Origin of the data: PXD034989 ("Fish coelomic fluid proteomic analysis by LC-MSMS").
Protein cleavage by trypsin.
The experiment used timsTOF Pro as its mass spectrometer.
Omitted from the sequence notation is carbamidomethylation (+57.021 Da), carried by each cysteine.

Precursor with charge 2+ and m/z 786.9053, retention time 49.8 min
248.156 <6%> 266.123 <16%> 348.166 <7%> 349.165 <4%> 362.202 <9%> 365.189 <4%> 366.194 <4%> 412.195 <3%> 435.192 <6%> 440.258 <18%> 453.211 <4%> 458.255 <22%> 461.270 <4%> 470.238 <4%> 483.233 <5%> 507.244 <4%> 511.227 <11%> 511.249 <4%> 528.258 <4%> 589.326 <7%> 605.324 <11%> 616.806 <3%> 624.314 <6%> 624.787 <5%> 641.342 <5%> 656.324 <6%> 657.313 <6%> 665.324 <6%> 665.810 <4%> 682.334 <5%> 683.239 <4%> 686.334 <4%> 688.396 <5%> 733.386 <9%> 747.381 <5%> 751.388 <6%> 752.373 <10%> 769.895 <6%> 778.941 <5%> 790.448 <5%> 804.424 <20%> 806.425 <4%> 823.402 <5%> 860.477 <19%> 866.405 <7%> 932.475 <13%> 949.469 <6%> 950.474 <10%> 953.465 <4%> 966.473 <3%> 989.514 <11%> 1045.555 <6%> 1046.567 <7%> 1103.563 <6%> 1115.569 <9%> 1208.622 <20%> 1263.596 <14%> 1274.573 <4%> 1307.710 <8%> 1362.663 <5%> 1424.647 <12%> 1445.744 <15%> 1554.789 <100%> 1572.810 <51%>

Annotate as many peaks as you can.
y4	458.26
y5	605.32
y6	733.39
y7	804.42
y8	932.48
y9	1045.56
y10	1208.62
y11	1307.71
b2	266.12
b3	365.19
b4	528.26
b5	641.34
b9	1115.57
y4-H2O	440.26
b3-NH3	348.17
b4-NH3	511.23
b5-NH3	624.31
b6-H2O	751.39
b6-NH3	752.37
b7-NH3	823.40
b8-H2O	950.47
parent	1572.81
y9 isotope	1046.57

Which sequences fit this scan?
1. QHVYLQAQFPDVK, 99%

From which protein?
Complement C3-like (LOC116042833, A0A8C9X3F2, Sander lucioperca), residues 112 to 124.

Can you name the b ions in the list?
b2, b3, b4, b5 and b9.

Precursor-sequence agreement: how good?
The error is -8.6 ppm relative to the theoretical m/z of 786.9121.